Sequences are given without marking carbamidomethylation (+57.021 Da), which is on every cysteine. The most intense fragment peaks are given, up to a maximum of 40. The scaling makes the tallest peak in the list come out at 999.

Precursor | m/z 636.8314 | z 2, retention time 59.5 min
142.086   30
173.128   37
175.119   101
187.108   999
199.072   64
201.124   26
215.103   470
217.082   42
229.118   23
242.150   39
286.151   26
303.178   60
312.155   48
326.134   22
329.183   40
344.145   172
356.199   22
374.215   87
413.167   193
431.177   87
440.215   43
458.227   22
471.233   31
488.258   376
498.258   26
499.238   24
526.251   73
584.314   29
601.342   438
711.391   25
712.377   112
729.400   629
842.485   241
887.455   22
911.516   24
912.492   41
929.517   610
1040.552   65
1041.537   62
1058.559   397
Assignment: DVESLQINAQR [99%]
Chemical formula: C52H89N17O20
Calculated mass: 1271.6470 Da
Precursor error: +1.0 ppm
Protein match: Uncharacterized protein (RvY_04649, A0A1D1UZ04)
Organism: Ramazzottius varieornatus
Observed mass: 1271.648 Da
Order taken from the database: D1-V2
Marked peaks: 173.128: int. SL-CO, 175.119: y1, 187.108: a2, 199.072: int. ES-H2O, 201.124: int. SL, 215.103: b2, 217.082: int. ES, 229.118: int. VE, 242.150: int. LQ, 286.151: y2-NH3, 303.178: y2, 326.134: b3-H2O, 329.183: int. SLQ, 344.145: b3, 374.215: y3, 413.167: b4-H2O, 431.177: b4, 458.227: int. ESLQ, 471.233: y4-NH3, 488.258: y4, 526.251: b5-H2O, 584.314: y5-NH3, 601.342: y5, 712.377: y6-NH3, 729.400: y6, 842.485: y7, 912.492: y8-NH3, 929.517: y8, 1040.552: y9-H2O, 1041.537: y9-NH3, 1058.559: y9

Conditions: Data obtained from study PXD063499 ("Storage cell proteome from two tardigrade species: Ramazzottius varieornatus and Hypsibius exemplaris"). Species listed for the study: Ramazzottius varieornatus and Hypsibius exemplaris. Conditions of this sample: material: storage cells; treatment: starved 48 h. The peptides come from proteins digested with trypsin. MS2 spectra: HCD, acquired on Orbitrap Exploris 480.